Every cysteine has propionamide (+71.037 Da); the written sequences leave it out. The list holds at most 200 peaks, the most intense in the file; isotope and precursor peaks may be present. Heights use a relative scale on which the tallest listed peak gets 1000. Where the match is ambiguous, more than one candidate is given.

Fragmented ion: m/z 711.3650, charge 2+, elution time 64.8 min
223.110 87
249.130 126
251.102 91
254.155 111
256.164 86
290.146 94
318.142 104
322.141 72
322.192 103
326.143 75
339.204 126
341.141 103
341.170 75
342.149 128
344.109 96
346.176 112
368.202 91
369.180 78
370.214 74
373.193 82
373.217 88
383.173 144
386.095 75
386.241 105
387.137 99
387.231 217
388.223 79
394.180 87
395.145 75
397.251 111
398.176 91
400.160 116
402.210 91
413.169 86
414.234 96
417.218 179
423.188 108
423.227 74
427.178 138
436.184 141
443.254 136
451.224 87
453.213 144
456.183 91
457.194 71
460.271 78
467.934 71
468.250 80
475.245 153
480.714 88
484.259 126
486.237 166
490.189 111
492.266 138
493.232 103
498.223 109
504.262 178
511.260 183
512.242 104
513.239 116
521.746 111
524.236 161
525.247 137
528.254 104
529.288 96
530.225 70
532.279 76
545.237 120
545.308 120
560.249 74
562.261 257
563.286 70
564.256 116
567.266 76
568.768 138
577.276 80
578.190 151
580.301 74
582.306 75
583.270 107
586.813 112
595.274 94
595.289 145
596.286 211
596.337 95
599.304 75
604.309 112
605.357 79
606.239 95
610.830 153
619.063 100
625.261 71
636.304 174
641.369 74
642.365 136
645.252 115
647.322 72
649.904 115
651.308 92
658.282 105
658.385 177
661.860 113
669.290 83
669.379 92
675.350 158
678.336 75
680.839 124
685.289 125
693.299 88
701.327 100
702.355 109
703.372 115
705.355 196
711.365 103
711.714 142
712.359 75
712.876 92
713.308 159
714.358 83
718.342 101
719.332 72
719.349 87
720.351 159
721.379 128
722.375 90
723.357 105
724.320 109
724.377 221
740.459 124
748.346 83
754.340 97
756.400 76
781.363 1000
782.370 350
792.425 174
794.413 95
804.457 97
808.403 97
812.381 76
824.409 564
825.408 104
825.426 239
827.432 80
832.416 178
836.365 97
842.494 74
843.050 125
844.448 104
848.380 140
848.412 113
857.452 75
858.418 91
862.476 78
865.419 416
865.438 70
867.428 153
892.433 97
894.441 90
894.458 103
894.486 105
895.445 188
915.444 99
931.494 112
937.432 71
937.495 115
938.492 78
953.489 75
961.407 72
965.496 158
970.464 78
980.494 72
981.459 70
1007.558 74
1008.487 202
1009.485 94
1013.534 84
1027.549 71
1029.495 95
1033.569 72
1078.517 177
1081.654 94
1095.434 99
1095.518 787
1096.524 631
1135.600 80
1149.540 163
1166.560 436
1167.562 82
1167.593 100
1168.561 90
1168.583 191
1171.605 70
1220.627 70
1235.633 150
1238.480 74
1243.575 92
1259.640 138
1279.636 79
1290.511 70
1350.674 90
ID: AAIASNIWAAYDR [99%]
PTMs: none
Chemical formula: C64H96N18O19
Calculated monoisotopic mass: 1420.7099 Da
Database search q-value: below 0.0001
Protein match: Ragulator complex protein LAMTOR2 (LAMTOR2, Q9Y2Q5)
Order not shown by the fragments: D12-R13
Fragment ions: 256.164 (b3), 290.146 (y2), 386.241 (a5), 414.234 (b5), 436.184 (y3-NH3), 453.213 (y3), 511.260 (b6-NH3), 524.236 (y4), 577.276 (y5-H2O), 595.289 (y5), 641.369 (b7), 702.355 (parent-H2O²⁺), 711.365 (parent²⁺), 781.363 (y6), 782.370 (y6 M+1), 827.432 (b8), 894.458 (y7), 1008.487 (y8), 1009.485 (y8 M+1), 1078.517 (y9-NH3), 1095.518 (y9), 1096.524 (y9 M+1), 1149.540 (y10-NH3), 1166.560 (y10), 1167.562 (y10 M+1), 1168.561 (y10 M+2), 1279.636 (y11), 1350.674 (y12)

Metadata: organism=Homo sapiens. Protease: trypsin. Acquisition instrument: timsTOF Pro.